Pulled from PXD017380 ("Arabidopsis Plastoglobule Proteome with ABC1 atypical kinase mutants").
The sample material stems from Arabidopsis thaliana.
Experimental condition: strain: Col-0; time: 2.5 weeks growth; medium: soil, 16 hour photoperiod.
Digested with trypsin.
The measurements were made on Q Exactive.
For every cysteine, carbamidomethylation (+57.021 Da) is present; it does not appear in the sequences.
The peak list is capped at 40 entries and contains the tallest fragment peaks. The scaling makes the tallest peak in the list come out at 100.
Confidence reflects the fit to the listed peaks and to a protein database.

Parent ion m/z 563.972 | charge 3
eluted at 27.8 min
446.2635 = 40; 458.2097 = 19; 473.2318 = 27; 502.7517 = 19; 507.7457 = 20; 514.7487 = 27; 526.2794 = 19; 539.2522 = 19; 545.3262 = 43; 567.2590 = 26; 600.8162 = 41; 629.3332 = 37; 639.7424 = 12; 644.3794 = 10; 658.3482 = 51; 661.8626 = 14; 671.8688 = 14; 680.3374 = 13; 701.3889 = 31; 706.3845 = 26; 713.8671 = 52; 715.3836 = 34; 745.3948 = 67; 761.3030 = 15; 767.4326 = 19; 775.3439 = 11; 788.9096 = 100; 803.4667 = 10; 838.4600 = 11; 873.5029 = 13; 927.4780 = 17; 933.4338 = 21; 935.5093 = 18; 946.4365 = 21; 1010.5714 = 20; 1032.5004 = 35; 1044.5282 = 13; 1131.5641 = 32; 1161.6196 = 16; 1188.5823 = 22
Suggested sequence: LSGGDHIHAGTVVGKLE, high, 99%
Modifications: none
Molecular formula: C73H120N22O24
Theoretical neutral mass: 1688.8846 Da
Intensity explained: 43%
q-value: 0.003
Protein: Ribulose bisphosphate carboxylase large chain (rbcL, O03042)
Fragment ions:
ion	m/z
y4	446.2635
b10(2+)	473.2318
b11-18(2+)	514.7487
y16(3+)	526.2794
y5	545.3262
b6	567.2590
b7	680.3374
b15-18(2+)	706.3845
b15(2+)	715.3836
y15(2+)	745.3948
y16(2+)	788.9096
y9	873.5029
y10	1010.5714